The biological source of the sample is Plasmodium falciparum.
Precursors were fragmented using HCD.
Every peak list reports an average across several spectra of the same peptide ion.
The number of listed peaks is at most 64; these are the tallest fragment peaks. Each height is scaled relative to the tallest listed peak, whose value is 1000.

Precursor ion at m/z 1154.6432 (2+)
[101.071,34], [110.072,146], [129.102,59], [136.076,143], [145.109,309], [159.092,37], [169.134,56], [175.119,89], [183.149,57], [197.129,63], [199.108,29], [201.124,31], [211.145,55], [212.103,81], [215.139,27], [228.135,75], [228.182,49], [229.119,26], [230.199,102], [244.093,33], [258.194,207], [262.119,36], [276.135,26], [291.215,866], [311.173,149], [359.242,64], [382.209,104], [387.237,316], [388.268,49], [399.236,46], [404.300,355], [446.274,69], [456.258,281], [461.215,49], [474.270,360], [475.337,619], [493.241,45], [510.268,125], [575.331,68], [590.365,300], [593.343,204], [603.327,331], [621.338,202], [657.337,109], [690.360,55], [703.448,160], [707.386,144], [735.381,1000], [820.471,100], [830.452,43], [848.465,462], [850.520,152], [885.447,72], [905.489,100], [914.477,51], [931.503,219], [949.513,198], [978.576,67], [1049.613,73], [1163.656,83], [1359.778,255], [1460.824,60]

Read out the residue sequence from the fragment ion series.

Since the precursor at m/z 1154.6432 has charge 2+, its neutral mass is 2307.272 Da.

y-ion series, C-terminus onward, starting at 19.018 (water plus a proton):
y1 291.215: +272.197 = K(+144.10)
y2 404.300: +113.085 = L/I
y3 475.337: +71.037 = A
y4 590.365: +115.028 = D
y5 703.448: +113.083 = L/I
y6 850.520: +147.072 = F
y7 978.576: +128.056 = Q
y8 1049.613: +71.037 = A
y9 1163.656: +114.043 = N
y11 1359.778: +196.122 = a gap that could be P + V
y12 1460.824: +101.046 = T
Gap between the last y ion and the whole peptide (MH+): 847.46 = residues not identified by this step

Stepping through the b ions from the N-terminus, beginning from a proton (1.007):
b1 258.194: +257.187 = L/I with the terminal +144.10
b2 387.237: +129.043 = E
b3 474.270: +87.033 = S
b4 621.338: +147.068 = F
b5 735.381: +114.043 = N
b6 848.465: +113.084 = L/I
b7 949.513: +101.048 = T

Putting the steps together: (itraq4)-LESFNLT(196.122 Da)NAQFLDALK(itraq4). This is not a full sequence. Leu and Ile weigh the same, so both are written L.

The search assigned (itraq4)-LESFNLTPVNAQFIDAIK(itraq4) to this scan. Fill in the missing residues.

196.122: PV, 196.121 by calculation
Its calculated mass is 2307.272 Da, and the precursor gives 2307.272.

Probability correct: 99%
Interpreted peaks: 291.215 y1, 404.300 y2, 475.337 y3, 590.365 y4, 703.448 y5, 850.520 y6, 978.576 y7, 1049.613 y8, 1163.656 y9, 1359.778 y11, 1460.824 y12, 258.194 b1, 387.237 b2, 474.270 b3, 621.338 b4, 735.381 b5, 848.465 b6, 949.513 b7, 456.258 b3-H2O, 603.327 b4-H2O, 830.452 b6-H2O, 931.503 b7-H2O, 230.199 a1, 359.242 a2, 446.274 a3, 593.343 a4, 707.386 a5, 820.471 a6, 169.134 internal PV-CO, 197.129 internal PV, 199.108 internal TP, 201.124 internal ID-CO, 215.139 internal LT, 228.135 internal NL, 229.119 internal ID, 262.119 internal FN, 276.135 internal QF, 311.173 internal PVN, 382.209 internal PVNA, 461.215 internal NAQF, 510.268 internal PVNAQ, 657.337 internal PVNAQF, 101.071 imm. Q, 145.109 intact tag